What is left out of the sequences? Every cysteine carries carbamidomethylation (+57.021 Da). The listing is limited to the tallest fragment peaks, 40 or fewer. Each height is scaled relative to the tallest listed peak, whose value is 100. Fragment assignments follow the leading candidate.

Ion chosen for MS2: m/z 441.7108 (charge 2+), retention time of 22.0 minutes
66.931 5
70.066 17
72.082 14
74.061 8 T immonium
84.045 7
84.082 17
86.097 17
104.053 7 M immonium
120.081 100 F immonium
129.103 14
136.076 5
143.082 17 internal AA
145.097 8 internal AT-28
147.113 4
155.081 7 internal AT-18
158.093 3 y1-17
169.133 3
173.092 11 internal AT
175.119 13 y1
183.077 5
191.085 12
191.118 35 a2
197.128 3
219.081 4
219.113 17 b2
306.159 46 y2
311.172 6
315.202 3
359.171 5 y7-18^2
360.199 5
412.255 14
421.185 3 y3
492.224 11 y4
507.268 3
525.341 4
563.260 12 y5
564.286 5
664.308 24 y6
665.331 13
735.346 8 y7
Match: FATAADMR
Match confidence: 99%
Calculated monoisotopic mass: 881.4065 Da
Intensity explained: 65%
Backbone bonds with an ion: 7 of 7
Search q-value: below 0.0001
Protein match: Serine/threonine protein kinase (MXAN_1892, Q1DB36)
Residues: 322-329
Organism: Myxococcus xanthus
Measured neutral mass: 881.407 Da
Order not shown by the fragments: none

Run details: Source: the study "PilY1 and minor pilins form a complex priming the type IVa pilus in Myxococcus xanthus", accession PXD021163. The sample was taken from Myxococcus xanthus DK 1622. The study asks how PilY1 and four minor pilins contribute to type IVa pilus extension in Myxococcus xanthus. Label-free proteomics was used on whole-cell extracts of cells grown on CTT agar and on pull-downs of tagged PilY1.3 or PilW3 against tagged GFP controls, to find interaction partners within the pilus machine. Recorded for this sample: strain: DK1622 derivative. Peptides were produced with trypsin as the protease. The instrument in this experiment was Q Exactive.